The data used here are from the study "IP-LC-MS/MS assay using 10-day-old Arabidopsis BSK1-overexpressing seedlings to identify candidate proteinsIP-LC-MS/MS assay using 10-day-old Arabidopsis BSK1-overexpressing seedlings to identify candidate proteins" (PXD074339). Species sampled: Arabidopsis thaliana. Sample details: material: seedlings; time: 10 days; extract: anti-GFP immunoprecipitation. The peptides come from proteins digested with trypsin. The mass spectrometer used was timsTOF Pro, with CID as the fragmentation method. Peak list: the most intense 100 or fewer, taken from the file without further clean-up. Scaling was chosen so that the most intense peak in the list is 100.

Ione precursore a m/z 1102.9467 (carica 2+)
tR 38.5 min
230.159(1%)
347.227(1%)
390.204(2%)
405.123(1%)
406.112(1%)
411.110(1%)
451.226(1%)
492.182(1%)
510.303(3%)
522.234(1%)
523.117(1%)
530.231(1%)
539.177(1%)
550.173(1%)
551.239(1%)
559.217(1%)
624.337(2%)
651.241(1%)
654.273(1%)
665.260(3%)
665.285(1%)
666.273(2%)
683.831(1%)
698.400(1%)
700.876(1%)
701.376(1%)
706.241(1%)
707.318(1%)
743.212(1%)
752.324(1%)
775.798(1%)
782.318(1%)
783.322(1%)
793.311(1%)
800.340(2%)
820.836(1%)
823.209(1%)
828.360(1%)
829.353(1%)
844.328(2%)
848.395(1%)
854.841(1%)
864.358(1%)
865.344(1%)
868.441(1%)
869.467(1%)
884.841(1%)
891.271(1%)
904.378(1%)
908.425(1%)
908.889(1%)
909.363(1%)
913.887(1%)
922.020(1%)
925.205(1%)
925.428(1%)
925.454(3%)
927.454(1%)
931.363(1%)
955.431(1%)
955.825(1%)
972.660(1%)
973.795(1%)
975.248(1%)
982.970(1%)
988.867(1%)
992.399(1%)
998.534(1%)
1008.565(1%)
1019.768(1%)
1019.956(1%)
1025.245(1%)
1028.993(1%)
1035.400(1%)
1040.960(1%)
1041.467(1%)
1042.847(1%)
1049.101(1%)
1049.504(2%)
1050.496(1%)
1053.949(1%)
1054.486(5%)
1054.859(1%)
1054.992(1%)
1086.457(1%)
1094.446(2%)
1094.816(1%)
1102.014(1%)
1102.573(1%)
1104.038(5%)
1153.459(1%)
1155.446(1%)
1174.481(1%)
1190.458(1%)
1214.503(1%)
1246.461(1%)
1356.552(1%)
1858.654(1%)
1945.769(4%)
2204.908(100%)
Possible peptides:
  LFEC[Carbamidomethyl]DYYC[Carbamidomethyl]EGDENYVTK	0.90
Molecular formula: C96H133N21O35S2; Theoretical neutral mass: 2203.8714 Da; Mass error: +3.4 ppm; Matched intensity: 5%; Bonds covered: 6 of 16; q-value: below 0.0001; Measured neutral mass: 2203.879 Da; Stretches of unproven order: L1-E3, C4-D5, C8-E9, G10-E12, N13-Y14, V15-K17
Annotated peaks:
ion	m/z
y3	347.227
b3	390.204
y5	624.337
b5	665.260
y8	925.428
y10	1214.503
b14	1858.654